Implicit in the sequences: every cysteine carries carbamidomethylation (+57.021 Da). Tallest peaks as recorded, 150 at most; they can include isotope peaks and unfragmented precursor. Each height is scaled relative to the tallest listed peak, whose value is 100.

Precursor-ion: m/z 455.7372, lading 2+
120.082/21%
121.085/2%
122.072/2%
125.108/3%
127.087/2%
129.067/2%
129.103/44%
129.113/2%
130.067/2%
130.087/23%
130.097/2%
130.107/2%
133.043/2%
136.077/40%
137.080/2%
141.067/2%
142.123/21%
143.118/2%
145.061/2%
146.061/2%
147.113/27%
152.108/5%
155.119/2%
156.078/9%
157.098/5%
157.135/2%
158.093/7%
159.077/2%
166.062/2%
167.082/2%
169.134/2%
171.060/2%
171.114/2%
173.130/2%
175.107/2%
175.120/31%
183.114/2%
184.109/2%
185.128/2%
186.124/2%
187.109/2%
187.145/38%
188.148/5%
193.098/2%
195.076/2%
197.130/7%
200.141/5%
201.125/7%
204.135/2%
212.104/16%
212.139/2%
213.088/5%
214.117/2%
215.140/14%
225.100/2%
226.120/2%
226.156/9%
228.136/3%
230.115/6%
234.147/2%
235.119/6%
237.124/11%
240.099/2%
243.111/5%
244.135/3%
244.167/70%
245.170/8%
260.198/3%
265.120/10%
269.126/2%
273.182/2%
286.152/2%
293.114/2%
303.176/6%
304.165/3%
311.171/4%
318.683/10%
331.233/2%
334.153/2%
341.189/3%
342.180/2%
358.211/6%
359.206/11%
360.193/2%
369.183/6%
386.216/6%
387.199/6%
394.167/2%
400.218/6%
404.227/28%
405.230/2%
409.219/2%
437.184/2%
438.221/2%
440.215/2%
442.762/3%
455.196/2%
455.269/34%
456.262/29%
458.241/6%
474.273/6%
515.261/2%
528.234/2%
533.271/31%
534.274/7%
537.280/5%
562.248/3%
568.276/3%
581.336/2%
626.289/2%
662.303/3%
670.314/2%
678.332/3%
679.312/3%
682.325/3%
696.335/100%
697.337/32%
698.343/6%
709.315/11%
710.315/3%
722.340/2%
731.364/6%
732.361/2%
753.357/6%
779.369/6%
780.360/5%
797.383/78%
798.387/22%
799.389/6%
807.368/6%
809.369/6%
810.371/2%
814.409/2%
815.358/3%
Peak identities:
129.113 → imm R
136.077 → imm Y
137.080 → imm Y iso1
158.093 → y1-NH3
175.120 → y1
187.145 → a2
188.148 → a2 iso1
197.130 → b2-H2O
212.104 → int TQ-H2O
215.140 → b2
230.115 → int TQ
237.124 → int TY-CO
265.120 → int TY
286.152 → y2-NH3
293.114 → int YE
303.176 → y2
360.193 → b3-H2O
386.216 → y3-H2O
387.199 → y3-NH3
404.227 → y3
405.230 → y3 iso1
515.261 → y4-H2O
533.271 → y4
534.274 → y4 iso1
679.312 → y5-NH3
696.335 → y5
697.337 → y5 iso1
698.343 → y5 iso2
779.369 → y6-H2O
780.360 → y6-NH3
797.383 → y6
798.387 → y6 iso1
799.389 → y6 iso2
Match: ITYETQR, probability 0.99
Calculated mass: 909.4556 Da; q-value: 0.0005; Measured neutral mass: 909.460 Da

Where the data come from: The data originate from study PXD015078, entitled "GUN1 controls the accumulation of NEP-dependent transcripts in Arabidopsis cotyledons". The sample was prepared from Arabidopsis thaliana. Sample conditions: strain: Col-0; genotype: wild type; material: seedlings (cotyledons); treatment: lincomycin; time: 6 days after sowing; extract: soluble protein fraction. Proteins were proteolysed with trypsin. Which instrument? Q Exactive.